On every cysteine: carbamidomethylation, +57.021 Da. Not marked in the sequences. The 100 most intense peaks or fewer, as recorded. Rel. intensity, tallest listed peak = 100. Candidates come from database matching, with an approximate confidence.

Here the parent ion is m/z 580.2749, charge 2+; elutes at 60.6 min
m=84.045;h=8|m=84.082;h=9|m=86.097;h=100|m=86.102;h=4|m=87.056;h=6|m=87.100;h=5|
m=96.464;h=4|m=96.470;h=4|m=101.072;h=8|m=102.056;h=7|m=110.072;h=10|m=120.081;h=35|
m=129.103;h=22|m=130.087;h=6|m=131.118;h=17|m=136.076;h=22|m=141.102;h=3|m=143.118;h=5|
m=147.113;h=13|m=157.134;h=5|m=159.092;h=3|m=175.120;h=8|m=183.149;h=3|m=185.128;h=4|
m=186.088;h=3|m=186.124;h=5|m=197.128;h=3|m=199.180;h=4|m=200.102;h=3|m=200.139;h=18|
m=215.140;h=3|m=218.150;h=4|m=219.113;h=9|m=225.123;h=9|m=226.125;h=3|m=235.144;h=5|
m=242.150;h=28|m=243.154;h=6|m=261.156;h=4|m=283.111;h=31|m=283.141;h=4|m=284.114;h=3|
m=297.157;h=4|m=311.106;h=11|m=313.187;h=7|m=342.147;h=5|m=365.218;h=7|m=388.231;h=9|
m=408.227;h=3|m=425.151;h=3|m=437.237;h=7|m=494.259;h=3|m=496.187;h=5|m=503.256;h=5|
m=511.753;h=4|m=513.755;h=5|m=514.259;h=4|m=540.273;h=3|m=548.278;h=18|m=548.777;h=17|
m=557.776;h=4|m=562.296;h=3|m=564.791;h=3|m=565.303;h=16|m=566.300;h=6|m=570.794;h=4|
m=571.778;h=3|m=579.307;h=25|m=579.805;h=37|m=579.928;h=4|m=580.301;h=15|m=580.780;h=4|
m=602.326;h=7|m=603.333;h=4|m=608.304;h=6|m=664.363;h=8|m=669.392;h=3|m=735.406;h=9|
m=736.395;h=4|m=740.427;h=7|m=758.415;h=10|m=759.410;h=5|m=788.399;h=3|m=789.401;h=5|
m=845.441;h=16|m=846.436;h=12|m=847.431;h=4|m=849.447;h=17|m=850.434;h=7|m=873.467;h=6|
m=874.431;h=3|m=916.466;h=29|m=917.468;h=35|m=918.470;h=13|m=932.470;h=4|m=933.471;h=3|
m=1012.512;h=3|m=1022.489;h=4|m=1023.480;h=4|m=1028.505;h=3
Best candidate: M[Oxidation]YNAVAEFAK 99%
Chemical formula: C52H78N12O16S
Calculated monoisotopic mass: 1158.5379 Da
Precursor mass error: -2.3 ppm
Intensity explained: 34%
Cleavages seen: 9 of 9
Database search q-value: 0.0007
Protein: Uncharacterized protein (WBGene00098273, A0A2A6CYC7)
Position in protein: 152-161
Species: Pristionchus pacificus
Neutral mass: 1158.535 Da
Order not shown by the fragments: none
Labelled peaks:
mz,ion
147.113,y1
218.150,y2
365.218,y3
494.259,y4
565.303,y5
664.363,y6
735.406,y7
849.447,y8
1012.512,y9
311.106,b2
425.151,b3
496.187,b4
129.103,y1-H2O
130.087,y1-NH3
200.139,y2-H2O
548.278,y5-NH3
283.111,a2
242.150,AVA internal
84.045,E-H2O immonium
84.082,K-NH3 immonium
87.056,N immonium
102.056,E immonium
120.081,F immonium
136.076,Y immonium
243.154,AVA internal isotope
284.114,a2 isotope

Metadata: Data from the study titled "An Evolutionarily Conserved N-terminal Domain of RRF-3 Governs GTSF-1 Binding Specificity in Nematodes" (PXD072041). The study covers Caenorhabditis briggsae and Pristionchus pacificus. Sample conditions: material: whole animals (gravid adults); genotype: wild type; treatment: IgG control (rabbit IgG); time: adult; extract: immunoprecipitation. Digestion: trypsin. These are HCD spectra acquired on Q Exactive Plus.